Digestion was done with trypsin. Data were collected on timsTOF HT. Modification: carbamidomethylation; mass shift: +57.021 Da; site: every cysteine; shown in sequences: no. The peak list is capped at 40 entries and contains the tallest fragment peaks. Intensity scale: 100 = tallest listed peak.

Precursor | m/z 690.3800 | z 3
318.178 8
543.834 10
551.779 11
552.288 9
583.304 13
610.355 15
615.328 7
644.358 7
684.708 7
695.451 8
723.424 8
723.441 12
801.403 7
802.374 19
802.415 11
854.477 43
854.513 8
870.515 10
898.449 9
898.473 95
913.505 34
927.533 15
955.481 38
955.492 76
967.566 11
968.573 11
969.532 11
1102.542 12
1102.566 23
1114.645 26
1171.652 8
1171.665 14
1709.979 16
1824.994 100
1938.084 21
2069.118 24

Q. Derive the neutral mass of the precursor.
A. 2068.118 Da, i.e. (m/z − 1.00728) × 3.

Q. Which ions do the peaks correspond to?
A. 583.304 is y(5), 801.403 is y(7) +FA, 898.473 is y(8) +P, 955.492 is y(9) +G, 1102.566 is y(10) +F, 551.779 is y(10)^2, 1709.979 is y(16), 1824.994 is y(17) +D, 1938.084 is y(18) +I, 969.532 is y(18)^2, 854.477 is b(8), 967.566 is b(9) +L, 1114.645 is b(10) +F, 1171.652 is b(11) +G, 684.708 is p-NH3^3, 2069.118 is p, 968.573 is b(9)+i

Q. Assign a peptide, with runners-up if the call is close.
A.
1) MIDGKPVLLFGPFATFSTK: very strong, 99%